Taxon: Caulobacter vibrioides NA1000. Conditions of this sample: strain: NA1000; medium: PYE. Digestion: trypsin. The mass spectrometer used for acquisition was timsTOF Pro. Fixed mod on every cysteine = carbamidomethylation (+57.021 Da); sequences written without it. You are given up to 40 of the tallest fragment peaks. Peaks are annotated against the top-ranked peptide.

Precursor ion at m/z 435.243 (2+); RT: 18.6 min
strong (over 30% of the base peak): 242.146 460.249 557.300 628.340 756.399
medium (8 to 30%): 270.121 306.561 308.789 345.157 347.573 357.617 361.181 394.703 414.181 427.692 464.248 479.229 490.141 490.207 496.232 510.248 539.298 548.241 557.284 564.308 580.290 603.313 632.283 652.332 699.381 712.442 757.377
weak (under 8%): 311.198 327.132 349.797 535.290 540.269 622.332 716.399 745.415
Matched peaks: 361.181 is y3 +ADR, 460.249 is y4 +V, 557.300 is y5 +P, 628.340 is y6 +A, 699.381 is y7 +A, 756.399 is y8 +G, 242.146 is b3 +LGA, 539.298 is y5-H2O, 540.269 is y5-NH3
Candidate: LGAAPVADR (secure, 99%)
Mods: none
Molecular formula: C37H64N12O12
Calculated mass: 868.4767 Da
Intensity explained: 55%
Bonds covered: 6 of 8
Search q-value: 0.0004
Source protein: Alanine racemase (alr, Q9A7Q9)
Taxon: Caulobacter vibrioides
Termini: one end was not made by the enzyme